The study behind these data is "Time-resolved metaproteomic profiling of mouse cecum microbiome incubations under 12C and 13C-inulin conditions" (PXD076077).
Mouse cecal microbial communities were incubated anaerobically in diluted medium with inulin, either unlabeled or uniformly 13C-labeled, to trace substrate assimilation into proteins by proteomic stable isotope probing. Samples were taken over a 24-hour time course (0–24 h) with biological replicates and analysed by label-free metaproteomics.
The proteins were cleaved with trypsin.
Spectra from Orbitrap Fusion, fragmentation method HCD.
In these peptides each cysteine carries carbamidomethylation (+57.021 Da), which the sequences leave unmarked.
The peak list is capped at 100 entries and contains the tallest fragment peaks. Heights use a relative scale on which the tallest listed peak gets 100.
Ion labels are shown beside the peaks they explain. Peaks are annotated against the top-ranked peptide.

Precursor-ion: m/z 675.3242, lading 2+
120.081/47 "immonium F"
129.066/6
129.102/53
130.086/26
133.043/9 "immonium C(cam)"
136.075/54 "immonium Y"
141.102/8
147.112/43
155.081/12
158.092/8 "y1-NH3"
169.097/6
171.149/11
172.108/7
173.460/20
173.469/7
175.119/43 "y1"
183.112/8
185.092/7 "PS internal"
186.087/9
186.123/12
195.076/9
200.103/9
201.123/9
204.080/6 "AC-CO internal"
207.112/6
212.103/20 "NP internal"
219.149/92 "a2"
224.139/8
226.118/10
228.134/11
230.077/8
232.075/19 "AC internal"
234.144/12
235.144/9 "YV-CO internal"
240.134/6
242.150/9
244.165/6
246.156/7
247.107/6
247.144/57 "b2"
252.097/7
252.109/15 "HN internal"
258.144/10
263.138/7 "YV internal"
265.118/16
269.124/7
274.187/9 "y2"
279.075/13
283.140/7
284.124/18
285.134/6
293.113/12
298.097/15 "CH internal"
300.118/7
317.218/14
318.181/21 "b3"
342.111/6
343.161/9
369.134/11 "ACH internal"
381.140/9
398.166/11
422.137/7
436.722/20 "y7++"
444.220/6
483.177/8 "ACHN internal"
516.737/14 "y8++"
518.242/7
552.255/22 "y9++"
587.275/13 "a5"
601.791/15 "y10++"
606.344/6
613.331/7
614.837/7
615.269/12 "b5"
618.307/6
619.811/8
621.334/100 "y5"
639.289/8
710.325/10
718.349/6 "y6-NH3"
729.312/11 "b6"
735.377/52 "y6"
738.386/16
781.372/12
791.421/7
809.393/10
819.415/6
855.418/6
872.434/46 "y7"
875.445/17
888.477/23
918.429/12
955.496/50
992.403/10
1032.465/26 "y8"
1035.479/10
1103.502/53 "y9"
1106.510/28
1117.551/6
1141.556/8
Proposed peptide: FVACHNPSYVR
How sure: very strong, 99%
Intensity explained: 52%
Bonds covered: 8 of 10
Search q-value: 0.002